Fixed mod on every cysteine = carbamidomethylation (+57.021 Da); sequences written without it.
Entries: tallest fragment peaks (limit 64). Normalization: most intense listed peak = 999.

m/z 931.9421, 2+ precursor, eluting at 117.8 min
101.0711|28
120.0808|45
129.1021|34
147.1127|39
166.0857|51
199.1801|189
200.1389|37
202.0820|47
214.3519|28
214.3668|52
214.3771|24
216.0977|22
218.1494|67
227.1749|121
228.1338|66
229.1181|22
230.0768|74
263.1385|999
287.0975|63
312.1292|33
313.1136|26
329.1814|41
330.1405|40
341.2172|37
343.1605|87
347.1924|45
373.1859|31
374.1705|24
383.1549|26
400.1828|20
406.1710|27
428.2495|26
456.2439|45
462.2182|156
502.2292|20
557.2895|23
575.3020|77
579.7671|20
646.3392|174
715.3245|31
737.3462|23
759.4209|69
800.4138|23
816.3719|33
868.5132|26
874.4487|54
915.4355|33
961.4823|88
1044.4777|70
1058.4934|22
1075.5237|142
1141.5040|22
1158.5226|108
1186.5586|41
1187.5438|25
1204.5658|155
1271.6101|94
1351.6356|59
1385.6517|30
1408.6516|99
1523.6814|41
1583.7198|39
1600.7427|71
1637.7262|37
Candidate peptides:
  GGLDLTKDDENINSQPF, 99%
Modified residues: none
Formula: C79H123N21O31
Precursor error: +0.1 ppm
Intensity explained: 48%
Bonds covered: 12 of 16
Precursor neutral mass: 1861.870 Da
Ion assignments: 263.1385 y2+, 1158.5226 b11+, 1271.6101 b12+, 343.1605 b4+, 1600.7427 b15+, 1044.4777 b10+, 228.1338 b3+, 166.0857 y1+, 202.0820 int NS, 456.2439 b5+, 120.0808 immonium F, 330.1405 int NSQ, 1583.7198 b15-NH3+, 200.1389 a3+, 312.1292 int NSQ-H2O, 915.4355 b9+, 373.1859 y3-H2O+, 1385.6517 b13+, 101.0711 immonium Q, 428.2495 a5+, 374.1705 y3-NH3+, 557.2895 b6+, 800.4138 b8+, 229.1181 int LD, 216.0977 int SQ, 1141.5040 b11-NH3+, 579.7671 b11++

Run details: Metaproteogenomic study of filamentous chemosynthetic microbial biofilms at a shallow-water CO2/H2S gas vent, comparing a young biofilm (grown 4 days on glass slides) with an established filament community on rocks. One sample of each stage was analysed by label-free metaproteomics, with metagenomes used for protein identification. Recorded for this sample: organism: microbial mat metagenome (Epsilon- and Gammaproteobacteria); material: filamentous microbial biofilm; setting: shallow-water marine gas vent, about 3 m depth; extract: total protein, Laemmli buffer and urea, in-gel trypsin digest; method: label-free nanoLC-MS/MS, C18, Q Exactive HF, data-dependent acquisition. The digest was prepared with trypsin.